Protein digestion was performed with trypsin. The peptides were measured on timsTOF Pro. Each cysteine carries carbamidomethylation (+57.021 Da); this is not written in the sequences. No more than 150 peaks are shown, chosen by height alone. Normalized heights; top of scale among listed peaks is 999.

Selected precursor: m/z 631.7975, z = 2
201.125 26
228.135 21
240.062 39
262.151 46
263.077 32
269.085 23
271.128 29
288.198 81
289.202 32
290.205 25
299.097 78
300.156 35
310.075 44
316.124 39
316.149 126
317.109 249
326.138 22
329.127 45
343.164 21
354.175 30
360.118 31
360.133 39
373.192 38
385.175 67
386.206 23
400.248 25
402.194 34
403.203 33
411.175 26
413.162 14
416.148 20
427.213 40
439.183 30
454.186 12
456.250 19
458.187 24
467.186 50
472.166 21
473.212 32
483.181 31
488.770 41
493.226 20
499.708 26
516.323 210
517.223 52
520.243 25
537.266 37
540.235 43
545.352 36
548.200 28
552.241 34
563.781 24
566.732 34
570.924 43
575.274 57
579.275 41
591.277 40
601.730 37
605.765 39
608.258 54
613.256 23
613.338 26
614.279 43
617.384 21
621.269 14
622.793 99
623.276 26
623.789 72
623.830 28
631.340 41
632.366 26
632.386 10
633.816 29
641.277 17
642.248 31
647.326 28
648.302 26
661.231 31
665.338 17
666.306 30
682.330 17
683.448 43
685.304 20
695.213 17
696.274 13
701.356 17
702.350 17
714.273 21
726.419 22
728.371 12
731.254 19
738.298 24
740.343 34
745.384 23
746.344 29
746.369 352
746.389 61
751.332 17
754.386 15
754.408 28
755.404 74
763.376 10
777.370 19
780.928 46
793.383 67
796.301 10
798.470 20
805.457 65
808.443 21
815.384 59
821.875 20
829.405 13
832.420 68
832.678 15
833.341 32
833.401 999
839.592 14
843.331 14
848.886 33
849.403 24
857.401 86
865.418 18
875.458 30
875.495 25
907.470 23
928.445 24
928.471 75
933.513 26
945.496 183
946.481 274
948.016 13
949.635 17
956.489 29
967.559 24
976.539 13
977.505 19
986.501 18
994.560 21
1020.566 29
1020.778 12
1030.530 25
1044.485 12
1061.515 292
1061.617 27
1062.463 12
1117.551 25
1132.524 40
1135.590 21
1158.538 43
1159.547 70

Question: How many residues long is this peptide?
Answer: 11 amino acid residues.

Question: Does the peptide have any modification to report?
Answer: Yes, modified as follows: deamidation on N7.

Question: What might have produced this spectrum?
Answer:
* NSDISDN[Deamidated]LDLR | 0.95

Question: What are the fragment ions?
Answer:
m/z 201.125: int(IS)
m/z 288.198: y2
m/z 289.202: y2 M+1
m/z 299.097: b3-H2O
m/z 316.149: int(SDI)
m/z 317.109: b3
m/z 386.206: y3-NH3
m/z 413.162: b4-NH3
m/z 516.323: y4
m/z 517.223: b5
m/z 613.338: y5-H2O
m/z 622.793: p-H2O(2+)
m/z 623.276: p-NH3(2+)
m/z 728.371: y6-H2O
m/z 746.369: y6
m/z 815.384: y7-H2O
m/z 833.401: y7
m/z 843.331: b8-NH3
m/z 928.471: y8-H2O
m/z 946.481: y8
m/z 1044.485: y9-NH3
m/z 1061.515: y9

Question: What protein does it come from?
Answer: DUF3300 domain-containing protein (BKM63_23170, A0A1J7CDX0), residues 30 to 40; number of other genes with the same peptide: 1.

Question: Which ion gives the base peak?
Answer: The signal at m/z 833.401 is annotated y7: the last 7 residues (SDNLDLR), charge 1+.